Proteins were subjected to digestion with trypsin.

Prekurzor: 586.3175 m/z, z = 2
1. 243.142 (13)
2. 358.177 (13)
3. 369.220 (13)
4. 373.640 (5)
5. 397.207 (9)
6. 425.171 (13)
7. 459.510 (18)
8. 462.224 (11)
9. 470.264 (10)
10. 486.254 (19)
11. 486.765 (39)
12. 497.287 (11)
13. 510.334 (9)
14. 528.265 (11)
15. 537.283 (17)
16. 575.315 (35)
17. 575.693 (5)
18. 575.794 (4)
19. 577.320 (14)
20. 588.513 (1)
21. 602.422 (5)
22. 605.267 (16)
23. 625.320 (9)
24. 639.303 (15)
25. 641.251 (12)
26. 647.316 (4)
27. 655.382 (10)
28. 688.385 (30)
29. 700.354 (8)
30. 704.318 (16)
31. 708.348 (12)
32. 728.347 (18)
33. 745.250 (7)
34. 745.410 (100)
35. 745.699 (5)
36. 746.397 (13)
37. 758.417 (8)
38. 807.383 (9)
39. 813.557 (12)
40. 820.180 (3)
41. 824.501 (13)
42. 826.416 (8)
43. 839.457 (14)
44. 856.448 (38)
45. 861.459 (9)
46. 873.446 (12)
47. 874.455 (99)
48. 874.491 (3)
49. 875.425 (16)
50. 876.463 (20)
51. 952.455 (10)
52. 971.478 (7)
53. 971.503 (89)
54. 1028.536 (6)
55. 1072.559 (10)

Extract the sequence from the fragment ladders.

The neutral mass is 1170.620 Da for the 2+ precursor at m/z 586.3175.

y series, C-terminal residue first, counted from water plus a proton (19.018):
y? 462.224: +443.206 = an unassigned stretch
y? 575.315: +113.091 = L/I
y? 688.385: +113.070 = L/I
y? 745.410: +57.025 = G
y? 874.455: +129.045 = E
y? 971.503: +97.048 = P
y? 1072.559: +101.056 = T
Going from the last y ion to the whole peptide (MH+): 99.07 = V

Partial sequence: VTPEGLL[443.206]. Read L as L or I.

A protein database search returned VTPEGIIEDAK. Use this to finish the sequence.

443.206 = EDAK (calculated 443.202)
Total: 1170.613 Da calculated, 1170.620 Da from the precursor.

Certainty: 0.99
Assignments: 397.207: int PEGI, 462.224: y4, 486.254: y9++, 528.265: y10-NH3++, 575.315: y5, 577.320: precursor-H2O++, 688.385: y6, 745.410: y7, 839.457: b8, 856.448: y8-H2O, 874.455: y8, 971.503: y9, 1072.559: y10